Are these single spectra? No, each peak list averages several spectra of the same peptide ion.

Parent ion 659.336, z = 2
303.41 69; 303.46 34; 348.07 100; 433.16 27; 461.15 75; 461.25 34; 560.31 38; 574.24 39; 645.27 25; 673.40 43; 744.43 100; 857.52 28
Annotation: 461.25 [y(4)], 560.31 [y(5)], 673.40 [y(6)], 744.43 [y(7)], 857.52 [y(8)], 348.07 [b(3)], 461.15 [b(4)], 574.24 [b(5)], 645.27 [b(6)], 433.16 [a(4)]
Putative peptide: C[+39.9949]GM[+15.9949]LLALVTGQR
Match confidence: 0.99
Mods: cyclised carbamidomethylation on C1 and oxidation on M3
Order taken from the database: C1-M3, T9-R12

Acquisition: Sample organism: Escherichia coli. Frag. method: HCD.